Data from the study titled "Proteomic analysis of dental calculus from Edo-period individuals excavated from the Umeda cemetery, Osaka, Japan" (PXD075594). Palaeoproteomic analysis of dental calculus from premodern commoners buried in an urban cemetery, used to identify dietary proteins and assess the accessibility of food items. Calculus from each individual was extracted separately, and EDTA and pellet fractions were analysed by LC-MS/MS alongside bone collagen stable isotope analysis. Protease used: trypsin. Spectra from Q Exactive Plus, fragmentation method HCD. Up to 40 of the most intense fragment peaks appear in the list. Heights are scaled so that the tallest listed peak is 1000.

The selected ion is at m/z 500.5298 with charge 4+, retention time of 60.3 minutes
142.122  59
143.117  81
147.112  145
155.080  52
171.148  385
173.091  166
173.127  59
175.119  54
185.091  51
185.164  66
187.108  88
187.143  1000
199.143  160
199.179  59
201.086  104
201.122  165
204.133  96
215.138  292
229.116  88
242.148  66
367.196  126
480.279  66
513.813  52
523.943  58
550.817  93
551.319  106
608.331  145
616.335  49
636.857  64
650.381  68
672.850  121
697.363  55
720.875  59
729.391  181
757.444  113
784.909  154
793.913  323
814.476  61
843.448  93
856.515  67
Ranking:
1) TIVVELEDRKQHALYGK (prob. 99%)
Modifications: none; Formula: C89H147N25O27; Monoisotopic mass: 1998.0898 Da; Error: +0.1 ppm; Intensity explained: 73%; Bonds covered: 12 of 16; Measured neutral mass: 1998.090 Da
Matched peaks:
- 187.143: a2
- 171.148: int(VV-28)
- 793.913: y13(2+)
- 215.138: b2
- 729.391: y12(2+)
- 201.122: int(VE-28)
- 199.143: int(VV)
- 784.909: y13-18(2+)
- 608.331: y10(2+)
- 147.112: y1
- 367.196: y3
- 672.850: y11(2+)
- 551.319: y5
- 204.133: y2
- 843.448: y14(2+)
- 550.817: y9(2+)
- 229.116: int(VE)
- 187.108: y2-17
- 480.279: y4
- 720.875: y12-17(2+)